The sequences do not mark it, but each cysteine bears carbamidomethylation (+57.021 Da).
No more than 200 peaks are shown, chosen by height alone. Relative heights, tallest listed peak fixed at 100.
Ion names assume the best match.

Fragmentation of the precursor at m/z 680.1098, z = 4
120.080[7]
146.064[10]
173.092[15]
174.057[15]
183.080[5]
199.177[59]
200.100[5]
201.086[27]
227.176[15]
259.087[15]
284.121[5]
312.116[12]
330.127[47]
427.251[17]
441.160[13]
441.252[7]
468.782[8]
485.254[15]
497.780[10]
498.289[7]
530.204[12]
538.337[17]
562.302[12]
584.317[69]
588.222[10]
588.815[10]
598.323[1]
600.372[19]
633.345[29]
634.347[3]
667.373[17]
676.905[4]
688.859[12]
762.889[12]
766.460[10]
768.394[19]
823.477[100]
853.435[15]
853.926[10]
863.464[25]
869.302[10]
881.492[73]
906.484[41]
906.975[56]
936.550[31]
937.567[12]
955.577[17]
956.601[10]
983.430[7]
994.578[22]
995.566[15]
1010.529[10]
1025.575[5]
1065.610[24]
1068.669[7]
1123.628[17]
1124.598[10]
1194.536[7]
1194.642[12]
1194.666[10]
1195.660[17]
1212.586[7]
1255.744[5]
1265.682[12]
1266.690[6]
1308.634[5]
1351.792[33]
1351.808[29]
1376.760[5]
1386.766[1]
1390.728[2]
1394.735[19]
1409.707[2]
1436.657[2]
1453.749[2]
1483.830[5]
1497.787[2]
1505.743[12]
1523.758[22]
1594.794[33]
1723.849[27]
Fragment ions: y7+ = 823.477; b8+ = 881.492; b5+ = 584.317; EAE internal = 330.127; y14+ = 1594.794; y8+ = 936.550; y11++ = 633.345; y15+ = 1723.849; EA internal = 201.086; b8-H2O+ = 863.464; y9+ = 1065.610; b14+ = 1523.758; b9+ = 994.578; y12+ = 1394.735; b7+ = 768.394; b10+ = 1123.628; LIEA internal = 427.251; y4+ = 538.337; b4+ = 485.254; EA-CO internal = 173.092; LI internal = 227.176; y15-H2O++ = 853.435; b14-H2O+ = 1505.743; y11+ = 1265.682; EAE-H2O internal = 312.116; b10++ = 562.302; y12-H2O++ = 688.859; b11+ = 1194.642; b9++ = 497.780; b11-H2O++ = 588.815; y6+ = 766.460; y18-NH3++ = 1010.529; y8++ = 468.782; imm. F = 120.080; b8++ = 441.252; y11+ iso1 = 1266.690
Call: TFVHVPSLIEAEEAEEIGVEHLLR
Conf.: confident, 99%
Modifications: none
Formula: C122H193N31O39
Calculated monoisotopic mass: 2716.4072 Da
Precursor error: +1.1 ppm
Bonds covered: 15 of 23

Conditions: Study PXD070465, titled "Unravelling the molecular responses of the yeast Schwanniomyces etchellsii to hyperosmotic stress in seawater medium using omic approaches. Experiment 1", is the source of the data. Schwanniomyces etchellsii was grown in freshwater-based (YPD) or seawater-based (SW-YPD) medium and sampled at different growth stages. Proteomes were compared to find molecular features behind its halotolerance. Sample details: organism: Schwanniomyces etchellsii; strain: CECT 11406; material: yeast cells. The digesting enzyme was trypsin. Source instrument: TripleTOF 6600+.